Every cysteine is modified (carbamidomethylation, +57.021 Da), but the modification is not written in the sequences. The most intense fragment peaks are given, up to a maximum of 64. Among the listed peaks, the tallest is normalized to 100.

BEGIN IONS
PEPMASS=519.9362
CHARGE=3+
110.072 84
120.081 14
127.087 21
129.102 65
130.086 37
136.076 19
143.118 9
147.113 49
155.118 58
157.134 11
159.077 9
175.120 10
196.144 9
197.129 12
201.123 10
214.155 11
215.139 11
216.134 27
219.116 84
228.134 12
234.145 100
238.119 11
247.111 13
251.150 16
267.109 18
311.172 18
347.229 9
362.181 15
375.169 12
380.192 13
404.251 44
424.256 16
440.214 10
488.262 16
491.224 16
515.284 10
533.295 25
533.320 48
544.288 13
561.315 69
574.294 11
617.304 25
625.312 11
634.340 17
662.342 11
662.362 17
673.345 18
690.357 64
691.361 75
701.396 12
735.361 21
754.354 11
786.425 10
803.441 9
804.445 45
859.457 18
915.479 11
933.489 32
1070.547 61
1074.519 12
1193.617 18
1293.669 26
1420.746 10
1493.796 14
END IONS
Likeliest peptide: M[Oxidation]VQIHELGTEGISK
Probability correct: 0.99
Alternatives: -
Theoretical neutral mass: 1556.7868 Da
Error: -0.0 ppm
Cleavages seen: 12 of 13
Observed mass: 1556.787 Da
Peak labels: imm H at 110.072, y1-18 at 129.102, y1-17 at 130.086, y1 at 147.113, internal GT at 159.077, internal IS at 201.123, y2-18 at 216.134, a2 at 219.116, internal VQ at 228.134, y2 at 234.145, b2 at 247.111, internal IH at 251.150, internal HE at 267.109, b3-64 at 311.172, y3 at 347.229, internal IHE-18 at 362.181, b3 at 375.169, internal IHE at 380.192, y4 at 404.251, b4-64 at 424.256, y5-18 at 515.284, y5 at 533.295, b5-64 at 561.315, b5 at 625.312, y6 at 634.340, y7-18 at 673.345, b6-64 at 690.357, y7 at 691.361, b6 at 754.354, b7-64 at 803.441, y8 at 804.445, y9-18 at 915.479, y9 at 933.489, y10 at 1070.547, y12-18 at 1293.669

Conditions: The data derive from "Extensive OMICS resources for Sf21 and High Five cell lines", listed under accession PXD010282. Species in the dataset: Spodoptera frugiperda and Trichoplusia ni. Digest: trypsin. These are deconvoluted peaks, so an ion of higher charge, the precursor included, can appear at its 1+ m/z.